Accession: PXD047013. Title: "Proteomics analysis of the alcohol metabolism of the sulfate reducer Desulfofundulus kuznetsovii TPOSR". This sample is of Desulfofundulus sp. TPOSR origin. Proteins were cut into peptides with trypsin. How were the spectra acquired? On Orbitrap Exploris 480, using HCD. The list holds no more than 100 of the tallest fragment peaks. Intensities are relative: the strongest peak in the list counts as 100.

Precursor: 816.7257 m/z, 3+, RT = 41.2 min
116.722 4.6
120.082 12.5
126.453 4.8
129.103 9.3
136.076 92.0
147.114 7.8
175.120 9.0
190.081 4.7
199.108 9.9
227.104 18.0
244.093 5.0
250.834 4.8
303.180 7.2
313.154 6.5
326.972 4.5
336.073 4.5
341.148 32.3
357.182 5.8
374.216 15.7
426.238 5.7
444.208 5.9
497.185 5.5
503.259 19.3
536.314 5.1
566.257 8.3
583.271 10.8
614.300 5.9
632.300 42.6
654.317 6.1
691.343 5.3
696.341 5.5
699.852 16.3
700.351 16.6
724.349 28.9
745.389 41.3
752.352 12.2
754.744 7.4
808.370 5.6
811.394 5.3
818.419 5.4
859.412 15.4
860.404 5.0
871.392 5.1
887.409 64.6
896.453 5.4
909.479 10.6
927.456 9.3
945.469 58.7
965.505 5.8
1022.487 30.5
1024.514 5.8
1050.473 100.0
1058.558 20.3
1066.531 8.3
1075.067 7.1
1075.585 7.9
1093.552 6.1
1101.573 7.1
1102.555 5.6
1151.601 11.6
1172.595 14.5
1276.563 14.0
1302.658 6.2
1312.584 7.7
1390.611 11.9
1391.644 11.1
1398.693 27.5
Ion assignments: 175.120 is y1+, 303.180 is y3+, 374.216 is y4+, 503.259 is y5+, 632.300 is y6+, 745.389 is y7+, 945.469 is y9+, 1058.558 is y10+, 1172.595 is y11+, 1398.693 is y13+, 699.852 is y13++, 724.349 is b6+, 887.409 is b7+, 444.208 is b7++, 1050.473 is b8+, 1276.563 is b10+, 1390.611 is b11+, 752.352 is b12++, 927.456 is y9-H2O+, 691.343 is y13-NH3++, 859.412 is a7+, 199.108 is PE-CO internal, 227.104 is PE internal, 244.093 is EN internal, 341.148 is PEN internal, 583.271 is PENLE internal, 120.082 is immonium F, 136.076 is immonium Y, 700.351 is y13++ isotope
Best candidate: DRAFSFYYPENLEALEEAGAR
Reliability: confident, 99%
Modifications: none
Intensity explained: 73%
Bond coverage: 12 of 20
Protein: Cobyrinate a,c-diamide synthase (cbiA, A0A1M6DAQ9)
Measured neutral mass: 2447.155 Da
Stretches of unproven order: D1-F6, P9-E10, E13-A14, G19-A20